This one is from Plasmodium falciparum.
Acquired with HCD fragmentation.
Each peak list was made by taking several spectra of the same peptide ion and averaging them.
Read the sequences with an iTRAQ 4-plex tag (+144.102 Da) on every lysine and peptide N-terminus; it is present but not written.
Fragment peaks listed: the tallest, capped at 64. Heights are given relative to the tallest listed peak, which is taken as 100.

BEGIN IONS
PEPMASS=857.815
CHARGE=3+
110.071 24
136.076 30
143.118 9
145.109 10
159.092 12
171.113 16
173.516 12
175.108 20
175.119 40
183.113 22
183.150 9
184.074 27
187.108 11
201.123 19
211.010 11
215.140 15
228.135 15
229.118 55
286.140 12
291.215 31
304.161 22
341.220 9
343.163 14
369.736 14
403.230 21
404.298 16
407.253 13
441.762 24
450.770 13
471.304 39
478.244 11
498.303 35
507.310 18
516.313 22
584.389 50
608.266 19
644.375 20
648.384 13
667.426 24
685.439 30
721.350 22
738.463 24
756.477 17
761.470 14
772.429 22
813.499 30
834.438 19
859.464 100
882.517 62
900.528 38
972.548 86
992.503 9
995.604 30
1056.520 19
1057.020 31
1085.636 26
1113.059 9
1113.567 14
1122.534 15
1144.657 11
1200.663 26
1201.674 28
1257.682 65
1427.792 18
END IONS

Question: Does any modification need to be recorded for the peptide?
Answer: No, none.

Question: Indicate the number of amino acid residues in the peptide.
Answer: 23 residues in total.

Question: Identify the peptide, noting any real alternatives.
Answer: VQVLTAGSLMGLGDIISQQLVER (prob. 99%)

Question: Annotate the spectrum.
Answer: 143.118 GL-CO internal; 145.109 intact tag; 171.113 GL internal; 175.119 y1; 183.113 SL-H2O internal; 201.123 SL internal; 215.140 LT internal; 228.135 QV internal; 229.118 DI internal; 286.140 LGD internal; 304.161 y2; 341.220 QVL internal; 343.163 GLGD internal; 403.230 y3; 471.304 b3; 498.303 y4-H2O; 516.313 y4; 584.389 b4; 644.375 y5; 667.426 b5-H2O; 685.439 b5; 738.463 b6-H2O; 756.477 b6; 772.429 y6; 813.499 b7; 859.464 y7; 882.517 b8-H2O; 900.528 b8; 972.548 y8; 995.604 b9-H2O; 1085.636 y9; 1144.657 b10; 1200.663 y10; 1201.674 b11; 1257.682 y11; 1427.792 y13

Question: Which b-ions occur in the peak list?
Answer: b3, b4, b5, b6, b7, b8, b10 and b11.